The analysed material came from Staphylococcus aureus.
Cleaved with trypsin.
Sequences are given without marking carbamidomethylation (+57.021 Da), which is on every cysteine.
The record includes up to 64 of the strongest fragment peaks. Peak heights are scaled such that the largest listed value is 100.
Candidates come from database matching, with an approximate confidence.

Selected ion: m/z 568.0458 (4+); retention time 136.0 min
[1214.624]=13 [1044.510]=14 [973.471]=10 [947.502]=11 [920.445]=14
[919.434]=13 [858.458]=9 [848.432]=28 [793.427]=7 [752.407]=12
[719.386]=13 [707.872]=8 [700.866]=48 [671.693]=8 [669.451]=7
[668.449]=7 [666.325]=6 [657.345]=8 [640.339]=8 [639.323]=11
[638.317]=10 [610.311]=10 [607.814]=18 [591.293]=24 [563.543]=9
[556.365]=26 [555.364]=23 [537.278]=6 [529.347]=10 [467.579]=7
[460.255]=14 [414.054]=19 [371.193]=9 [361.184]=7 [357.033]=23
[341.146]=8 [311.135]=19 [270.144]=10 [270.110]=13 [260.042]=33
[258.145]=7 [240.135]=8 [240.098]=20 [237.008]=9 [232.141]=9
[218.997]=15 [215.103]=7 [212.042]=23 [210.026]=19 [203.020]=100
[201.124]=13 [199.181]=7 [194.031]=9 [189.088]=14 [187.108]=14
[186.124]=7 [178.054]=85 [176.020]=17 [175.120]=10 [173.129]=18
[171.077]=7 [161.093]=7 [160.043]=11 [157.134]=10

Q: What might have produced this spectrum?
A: QQALNEGKPENIVEKMVEGR
Confidence: 99%

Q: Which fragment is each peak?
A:
700.866,y12²⁺
848.432,y7
591.293,y5
240.098,b2-NH3
311.135,b3-NH3
460.255,y4
719.386,y6
947.502,y8
175.120,y1
610.311,y16³⁺
232.141,y2
563.543,precursor-H2O⁴⁺
341.146,internal-PEN
671.693,y18³⁺
467.579,y12³⁺
793.427,y14²⁺
361.184,y3
537.278,b5-H2O
666.325,b6-H2O